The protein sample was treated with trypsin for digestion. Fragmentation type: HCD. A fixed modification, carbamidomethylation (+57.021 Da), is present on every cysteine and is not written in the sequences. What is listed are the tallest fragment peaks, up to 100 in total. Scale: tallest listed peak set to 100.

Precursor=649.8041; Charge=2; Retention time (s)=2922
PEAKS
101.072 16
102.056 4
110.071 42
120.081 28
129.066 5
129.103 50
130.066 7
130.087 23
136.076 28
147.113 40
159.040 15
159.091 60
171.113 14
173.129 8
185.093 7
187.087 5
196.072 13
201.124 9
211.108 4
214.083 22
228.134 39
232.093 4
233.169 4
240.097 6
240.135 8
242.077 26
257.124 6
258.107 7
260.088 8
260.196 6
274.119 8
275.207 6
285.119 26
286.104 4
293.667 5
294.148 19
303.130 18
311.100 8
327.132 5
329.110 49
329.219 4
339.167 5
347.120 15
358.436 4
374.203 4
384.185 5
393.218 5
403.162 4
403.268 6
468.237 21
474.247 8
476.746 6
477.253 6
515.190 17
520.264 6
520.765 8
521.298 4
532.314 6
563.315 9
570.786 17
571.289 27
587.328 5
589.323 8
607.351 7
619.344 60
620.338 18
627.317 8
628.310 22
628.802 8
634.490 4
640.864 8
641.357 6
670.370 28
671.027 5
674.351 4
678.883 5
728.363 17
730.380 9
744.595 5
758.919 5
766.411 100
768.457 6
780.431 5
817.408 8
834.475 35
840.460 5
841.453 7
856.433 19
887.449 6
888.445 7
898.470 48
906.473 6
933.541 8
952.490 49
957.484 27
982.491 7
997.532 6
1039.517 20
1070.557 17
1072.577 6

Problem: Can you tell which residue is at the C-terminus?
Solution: K = lysine.

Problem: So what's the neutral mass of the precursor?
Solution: Computed: 1297.594 Da. Method: (m/z − 1.00728) × 2.

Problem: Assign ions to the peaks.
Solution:
  147.113 y1 +K
  275.207 y2 +K
  403.268 y3 +Q
  532.314 y4 +E
  619.344 y5 +S
  766.411 y6 +F
  952.490 y7 +W
  476.746 y7(2+)
  1039.517 y8 +S
  520.264 y8(2+)
  570.786 y9(2+) +T
  159.040 b1 +(carb)-D
  260.088 b2 +T
  347.120 b3 +S
  129.103 y1-H2O
  130.087 y1-NH3
  468.237 y7-NH3(2+)
  242.077 b2-H2O
  329.110 b3-H2O
  515.190 b4-H2O
  232.093 a2
  101.072 Imm-Q
  102.056 Imm-E
  120.081 Imm-F
  159.091 Imm-W
  520.765 y8(2+) isotope

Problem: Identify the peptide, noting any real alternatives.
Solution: (carb)-DTSWFSEQKK, confident, 99%

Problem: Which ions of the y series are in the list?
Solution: y1, y2, y3, y4, y5, y6, y7, y8 and y9.

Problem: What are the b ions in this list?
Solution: b1, b2 and b3.